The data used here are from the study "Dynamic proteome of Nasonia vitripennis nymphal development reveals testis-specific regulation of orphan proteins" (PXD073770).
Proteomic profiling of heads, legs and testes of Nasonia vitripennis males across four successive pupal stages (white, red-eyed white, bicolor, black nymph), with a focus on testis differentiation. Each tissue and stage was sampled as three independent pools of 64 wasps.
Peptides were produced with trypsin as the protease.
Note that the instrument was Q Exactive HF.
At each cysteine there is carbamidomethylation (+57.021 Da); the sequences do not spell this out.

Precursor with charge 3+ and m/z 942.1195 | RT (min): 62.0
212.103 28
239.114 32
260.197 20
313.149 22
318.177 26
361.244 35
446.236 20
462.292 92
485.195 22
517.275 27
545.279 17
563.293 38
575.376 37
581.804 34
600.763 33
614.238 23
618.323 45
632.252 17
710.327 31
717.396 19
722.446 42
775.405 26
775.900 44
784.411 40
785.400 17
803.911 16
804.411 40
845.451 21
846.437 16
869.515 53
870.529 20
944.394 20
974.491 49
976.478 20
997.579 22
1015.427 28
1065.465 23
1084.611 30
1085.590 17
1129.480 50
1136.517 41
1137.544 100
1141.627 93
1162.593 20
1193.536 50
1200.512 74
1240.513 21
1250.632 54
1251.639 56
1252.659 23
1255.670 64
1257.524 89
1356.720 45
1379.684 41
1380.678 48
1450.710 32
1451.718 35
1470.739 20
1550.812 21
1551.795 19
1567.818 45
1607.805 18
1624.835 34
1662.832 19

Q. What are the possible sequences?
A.
- HTGPGIM(+15.99)SM(+15.99)ANAGPNTNGSQFFITTIK (very high, 99%)

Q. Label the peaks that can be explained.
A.
- 1141.627: y10
- 462.292: y4
- 1257.524: b13
- 1200.512: b12
- 1255.670: y11
- 869.515: y7
- 1193.536: b13-CH4SO
- 1129.480: b11
- 1567.818: y14
- 1356.720: y12
- 775.900: y14-NH3++
- 722.446: y6
- 1136.517: b12-CH4SO
- 804.411: y15-NH3++
- 784.411: y14++
- 563.293: b6
- 575.376: y5
- 361.244: y3
- 1624.835: y15
- 600.763: b12++
- 239.114: b2
- 710.327: b7
- 1084.611: y9
- 212.103: int PN
- 1015.427: b10
- 775.405: y14-H2O++
- 997.579: y8
- 313.149: int PNT
- 1240.513: b13-NH3
- 944.394: b9
- 260.197: y2
- 1607.805: y15-NH3
- 545.279: b6-H2O
- 803.911: y15-H2O++
Probable co-eluting peptide: TDGSAAELYEQVTAQGNK [z=2] - y3 318.177, y4 446.236, y5 517.275, y6 618.323, b7 632.252, y8 845.451, y9 974.491, y11 1250.632, y12 1379.684, y13 1450.710